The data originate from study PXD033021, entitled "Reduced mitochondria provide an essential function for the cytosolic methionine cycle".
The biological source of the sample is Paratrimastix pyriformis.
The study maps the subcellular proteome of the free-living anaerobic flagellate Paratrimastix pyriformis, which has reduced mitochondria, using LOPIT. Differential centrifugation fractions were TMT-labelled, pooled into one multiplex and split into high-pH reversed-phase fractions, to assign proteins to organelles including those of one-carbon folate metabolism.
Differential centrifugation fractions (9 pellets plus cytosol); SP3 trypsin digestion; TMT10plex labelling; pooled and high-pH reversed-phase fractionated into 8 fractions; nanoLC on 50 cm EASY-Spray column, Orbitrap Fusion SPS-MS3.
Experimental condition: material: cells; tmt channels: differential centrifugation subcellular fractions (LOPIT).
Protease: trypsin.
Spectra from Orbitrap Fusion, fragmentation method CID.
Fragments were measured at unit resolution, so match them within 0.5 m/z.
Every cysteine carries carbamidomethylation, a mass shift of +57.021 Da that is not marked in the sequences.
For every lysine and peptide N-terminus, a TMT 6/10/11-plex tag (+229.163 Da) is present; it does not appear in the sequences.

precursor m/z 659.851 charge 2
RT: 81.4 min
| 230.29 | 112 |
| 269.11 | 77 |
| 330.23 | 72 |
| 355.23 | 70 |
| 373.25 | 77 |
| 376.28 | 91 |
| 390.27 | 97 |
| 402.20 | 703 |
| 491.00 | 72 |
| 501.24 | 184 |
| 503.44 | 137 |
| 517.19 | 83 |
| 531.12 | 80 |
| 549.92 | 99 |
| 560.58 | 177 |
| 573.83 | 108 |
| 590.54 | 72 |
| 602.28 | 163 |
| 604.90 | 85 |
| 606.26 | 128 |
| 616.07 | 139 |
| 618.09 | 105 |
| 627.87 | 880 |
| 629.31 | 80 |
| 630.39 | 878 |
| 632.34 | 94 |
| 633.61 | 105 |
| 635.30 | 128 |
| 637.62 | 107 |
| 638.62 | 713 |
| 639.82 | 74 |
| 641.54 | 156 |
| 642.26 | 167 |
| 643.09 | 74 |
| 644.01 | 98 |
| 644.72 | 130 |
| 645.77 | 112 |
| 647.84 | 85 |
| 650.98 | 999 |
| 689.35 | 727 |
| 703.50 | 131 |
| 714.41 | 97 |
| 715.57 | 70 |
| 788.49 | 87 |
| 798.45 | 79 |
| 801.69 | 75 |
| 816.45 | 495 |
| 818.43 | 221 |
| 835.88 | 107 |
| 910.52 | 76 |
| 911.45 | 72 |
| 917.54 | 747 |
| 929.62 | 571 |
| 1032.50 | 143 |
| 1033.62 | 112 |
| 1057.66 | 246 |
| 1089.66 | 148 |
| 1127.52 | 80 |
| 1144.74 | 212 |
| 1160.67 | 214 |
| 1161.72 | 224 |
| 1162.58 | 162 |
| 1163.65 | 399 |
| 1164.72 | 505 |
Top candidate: GDVEWIQSR [high, 99%]
Modifications: only the fixed ones; Formula: C55[13C]4H92N15[15N]O18; Intensity explained: 49%; Bonds covered: 8 of 8; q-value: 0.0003; From protein: N-glycosylase/DNA lyase (PAPYR_4257, A0ABQ8UPA4); Location: 44-52; Species: Paratrimastix pyriformis; Precursor neutral mass: 1317.687 Da; Order not fixed by the main ion series: none
Annotated peaks: y3 (390.27); y4 (503.44); y5 (689.35); y6 (818.43); y7 (917.54); y8 (1032.50); b2 (402.20); b3 (501.24); b4 (630.39); b5 (816.45); b6 (929.62); b7 (1057.66); b8 (1144.74); y3-NH3 (373.25); b5-H2O (798.45); b8-NH3 (1127.52); precursor-H2O²⁺ (650.98); y8+i (1033.62)